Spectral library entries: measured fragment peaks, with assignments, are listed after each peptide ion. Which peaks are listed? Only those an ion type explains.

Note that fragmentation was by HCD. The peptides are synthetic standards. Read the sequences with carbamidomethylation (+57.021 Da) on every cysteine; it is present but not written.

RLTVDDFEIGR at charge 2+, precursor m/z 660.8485
102.055;70 "immonium E"
112.087;181 "immonium R-NH3"
120.081;200 "immonium F"
157.108;184 "y1-H2O"
158.092;211 "y1-NH3"
175.119;534 "y1"
201.123;43 "internal-TV"
215.114;237 "y2-NH3"
232.140;133 "y2"
253.165;112 "b2-NH3"
270.191;43 "b2"
277.117;80 "internal-FE"
328.198;188 "y3-NH3"
345.224;531 "y3"
371.242;44 "b3"
392.145;55 "internal-DFE"
442.313;48 "a4"
470.310;60 "b4"
507.172;42 "internal-DDFE"
568.309;183 "b5-NH3"
585.336;486 "b5"
621.335;999 "y5"
651.842;146 "precursor-H2O++"
652.336;919 "precursor-NH3++"
683.335;271 "b6-NH3"
700.362;957 "b6"
736.362;496 "y6"
830.403;55 "b7-NH3"
847.429;203 "b7"
851.391;169 "y7"
948.478;242 "a8"
950.458;120 "y8"
959.450;156 "b8-NH3"
976.473;621 "b8"
1051.505;277 "y9"
1089.552;55 "b9"
1118.580;44 "a10"
1146.576;115 "b10"
1164.588;267 "y10"
Reliability: firm, 99%

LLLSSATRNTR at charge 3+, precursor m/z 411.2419
112.087;105 "immonium R-NH3"
131.081;60 "internal-SA-CO"
147.077;70 "internal-SS-CO"
157.061;47 "internal-SS-H2O"
158.092;72 "y1-NH3"
159.076;55 "internal-SA"
173.128;271 "internal-LS-CO"
175.072;51 "internal-SS"
175.119;388 "y1"
183.113;63 "internal-LS-H2O"
199.180;969 "a2"
201.123;115 "internal-LS"
227.175;269 "b2"
276.166;72 "y2"
359.703;64 "y6++"
373.183;65 "y3-NH3"
390.209;117 "y3"
403.217;130 "y7++"
437.727;57 "y8-H2O++"
438.221;73 "y8-NH3++"
446.733;506 "y8++"
494.270;155 "y9-H2O++"
503.275;999 "y9++"
529.285;83 "y4-NH3"
559.817;300 "y10++"
630.332;236 "y5-NH3"
701.369;198 "y6-NH3"
788.402;254 "y7-NH3"
875.433;376 "y8-NH3"
Reliability: firm, 99%

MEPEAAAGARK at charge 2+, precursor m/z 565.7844
104.053;31 "immonium M"
129.102;27 "y1-H2O"
147.112;11 "y1"
199.108;63 "internal-EP-CO"
227.102;110 "internal-EP"
233.095;155 "a2"
261.090;133 "b2"
298.139;73 "internal-PEA"
322.696;19 "y7++"
369.178;32 "internal-PEAA"
387.217;15 "y8++"
426.739;14 "y9-H2O++"
431.272;60 "y4"
435.743;999 "y9++"
440.217;13 "internal-PEAAA"
491.259;53 "y10-H2O++"
500.268;21 "y10++"
502.310;92 "y5"
573.346;104 "y6"
644.383;205 "y7"
773.427;93 "y8"
870.479;360 "y9"
999.523;12 "y10"
Reliability: firm, 99%

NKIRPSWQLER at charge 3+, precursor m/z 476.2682
112.087;72 "immonium R-NH3"
158.092;70 "y1-NH3"
159.092;224 "immonium W"
175.119;633 "y1"
226.118;115 "b2-NH3"
270.192;86 "internal-IR"
304.161;101 "y2"
417.245;260 "y3"
458.235;46 "y7++"
527.288;87 "y4-H2O"
527.776;102 "y8-NH3++"
528.277;211 "y4-NH3"
536.288;297 "y8++"
545.304;219 "y4"
584.319;101 "y9-NH3++"
592.830;999 "y9++"
656.879;263 "y10++"
731.385;67 "y5"
818.417;59 "y6"
898.447;50 "y7-NH3"
915.468;380 "y7"
Reliability: firm, 99%

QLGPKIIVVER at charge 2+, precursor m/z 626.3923
155.081;16 "internal-GP"
175.119;109 "y1"
214.155;101 "a2"
224.140;54 "b2-H2O"
225.123;22 "b2-NH3"
226.154;64 "internal-PK"
242.149;39 "b2"
281.161;26 "b3-H2O"
283.175;53 "internal-GPK"
299.171;21 "b3"
304.162;17 "y2"
396.261;23 "internal-LGPK"
403.230;27 "y3"
428.785;14 "y7++"
477.309;42 "y8++"
502.297;73 "y4"
505.823;153 "y9++"
507.294;15 "b5-NH3"
562.366;76 "y10++"
615.382;216 "y5"
617.389;594 "precursor-H2O++"
617.883;999 "precursor-NH3++"
620.379;43 "b6-NH3"
728.467;158 "y6"
733.463;13 "b7-NH3"
832.536;12 "b8-NH3"
856.563;30 "y7"
953.614;91 "y8"
1010.638;237 "y9"
Reliability: firm, 99%